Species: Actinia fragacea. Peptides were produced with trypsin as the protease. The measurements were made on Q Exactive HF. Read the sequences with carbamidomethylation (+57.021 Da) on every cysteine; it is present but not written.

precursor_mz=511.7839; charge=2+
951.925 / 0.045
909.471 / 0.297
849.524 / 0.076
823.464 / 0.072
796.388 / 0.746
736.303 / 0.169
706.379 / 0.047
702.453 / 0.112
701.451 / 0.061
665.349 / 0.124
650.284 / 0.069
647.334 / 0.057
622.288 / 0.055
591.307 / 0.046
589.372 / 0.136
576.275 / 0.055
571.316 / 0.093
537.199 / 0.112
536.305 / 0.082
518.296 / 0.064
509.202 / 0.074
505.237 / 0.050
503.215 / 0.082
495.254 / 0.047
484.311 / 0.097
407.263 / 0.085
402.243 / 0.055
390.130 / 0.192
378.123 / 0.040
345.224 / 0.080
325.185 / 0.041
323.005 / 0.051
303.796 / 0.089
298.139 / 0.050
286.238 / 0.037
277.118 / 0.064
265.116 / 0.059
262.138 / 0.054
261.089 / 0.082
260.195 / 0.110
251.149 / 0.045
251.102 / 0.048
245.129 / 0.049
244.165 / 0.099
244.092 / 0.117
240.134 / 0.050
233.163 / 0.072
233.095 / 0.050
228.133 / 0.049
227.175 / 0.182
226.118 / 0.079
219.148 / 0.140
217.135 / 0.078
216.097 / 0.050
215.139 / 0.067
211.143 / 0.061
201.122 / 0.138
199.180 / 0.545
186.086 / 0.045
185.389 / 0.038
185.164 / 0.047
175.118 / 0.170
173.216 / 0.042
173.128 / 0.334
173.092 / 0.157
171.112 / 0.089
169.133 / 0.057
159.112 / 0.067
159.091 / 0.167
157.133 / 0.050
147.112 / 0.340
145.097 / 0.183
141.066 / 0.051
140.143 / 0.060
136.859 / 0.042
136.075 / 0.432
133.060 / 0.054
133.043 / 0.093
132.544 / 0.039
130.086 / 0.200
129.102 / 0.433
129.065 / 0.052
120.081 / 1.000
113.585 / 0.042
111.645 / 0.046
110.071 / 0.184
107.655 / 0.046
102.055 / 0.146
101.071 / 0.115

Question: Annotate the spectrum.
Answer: 147.112 [y1], 260.195 [y2], 407.263 [y3], 536.305 [y4], 665.349 [y5], 796.388 [y6], 909.471 [y7], 227.175 [b2], 129.102 [y1-H2O], 130.086 [y1-NH3], 518.296 [y4-H2O], 647.334 [y5-H2O], 199.180 [a2], 390.130 [MEE internal], 503.215 [LMEE internal], 537.199 [MEEF internal], 102.055 [imm E], 120.081 [imm F]

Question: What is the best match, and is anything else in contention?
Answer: ILMEEFLK (near certain)

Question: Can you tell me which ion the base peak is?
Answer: That peak, m/z 120.081, is imm F: the immonium ion of phenylalanine.

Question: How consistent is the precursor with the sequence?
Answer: +1.4 ppm, based on a calculated m/z of 511.7832.

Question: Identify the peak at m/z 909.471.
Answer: Assignment for m/z 909.471: y7, i.e. the last 7 residues (LMEEFLK), charge 1+.

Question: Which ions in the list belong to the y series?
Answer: y1, y2, y3, y4, y5, y6 and y7.